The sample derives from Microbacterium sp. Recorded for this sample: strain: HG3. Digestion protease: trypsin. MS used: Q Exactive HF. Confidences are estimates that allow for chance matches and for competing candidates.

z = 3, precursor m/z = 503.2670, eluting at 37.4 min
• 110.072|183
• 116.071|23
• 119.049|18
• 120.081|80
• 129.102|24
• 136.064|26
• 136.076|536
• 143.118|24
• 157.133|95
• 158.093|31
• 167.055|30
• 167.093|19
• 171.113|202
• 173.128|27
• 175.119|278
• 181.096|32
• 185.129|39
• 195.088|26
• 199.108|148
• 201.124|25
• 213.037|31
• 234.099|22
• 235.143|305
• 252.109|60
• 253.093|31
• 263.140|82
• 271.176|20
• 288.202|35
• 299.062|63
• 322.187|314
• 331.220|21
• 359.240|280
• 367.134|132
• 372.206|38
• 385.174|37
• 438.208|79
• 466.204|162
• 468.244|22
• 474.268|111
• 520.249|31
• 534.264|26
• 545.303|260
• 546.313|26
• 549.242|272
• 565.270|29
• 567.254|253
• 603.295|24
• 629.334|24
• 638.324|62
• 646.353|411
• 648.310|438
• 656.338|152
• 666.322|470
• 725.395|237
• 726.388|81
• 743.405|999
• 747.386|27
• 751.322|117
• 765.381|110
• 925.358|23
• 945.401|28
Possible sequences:
1. GGHDVTVVPTADALR | 99%
Molecular formula: C64H106N20O22
Explained intensity: 72%
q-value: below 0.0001
Observed mass: 1506.779 Da
Residues whose order the peaks leave open: G1-H3
Fragment ions: H immonium (110.072), int AL-CO (157.133), y1-NH3 (158.093), int GH-CO (167.093), int PT-CO (171.113), int VT-CO (173.128), y1 (175.119), int PT-H2O (181.096), int AL (185.129), int GH (195.088), int PT (199.108), int VT (201.124), b3-H2O (234.099), b3 (252.109), int HD (253.093), y2-NH3 (271.176), y2 (288.202), y3 (359.240), b4 (367.134), y7^2 (372.206), int PTAD (385.174), a5 (438.208), b5 (466.204), y4 (474.268), y5 (545.303), b6-H2O (549.242), b6 (567.254), a7 (638.324), y6 (646.353), b7-H2O (648.310), b7 (666.322), y7-H2O (725.395), y7 (743.405), b8-H2O (747.386), b8 (765.381)